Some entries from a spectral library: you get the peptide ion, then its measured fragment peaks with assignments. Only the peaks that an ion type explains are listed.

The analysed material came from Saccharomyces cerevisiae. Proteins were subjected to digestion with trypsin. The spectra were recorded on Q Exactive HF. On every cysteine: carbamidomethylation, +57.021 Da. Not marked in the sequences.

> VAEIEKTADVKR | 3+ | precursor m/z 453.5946
1259.69[15] <y_11>
1059.61[6] <y_9>
946.53[36] <y_8>
817.49[45] <y_7>
689.39[100] <y_6>
672.37[5] <y_6-NH3>
588.35[37] <y_5>
530.31[14] <y_9++>
517.31[8] <y_4>
473.77[5] <y_8++>
464.76[7] <y_8-H2O++>
409.25[8] <y_7++>
402.28[28] <y_3>
303.21[7] <y_2>
286.18[4] <y_2-NH3>
258.15[5] <EK internal>
243.13[17] <EI internal>
240.13[29] <EK-H2O internal>
215.14[37] <EI-CO internal>
201.65[5] <y_3++>
201.09[27] <AE internal>
175.12[38] <y_1>
173.09[15] <TA internal>
171.11[42] <b_2>
155.08[4] <TA-H2O internal>
143.12[62] <a_2>
102.06[12] <immonium E>
Match confidence: 99%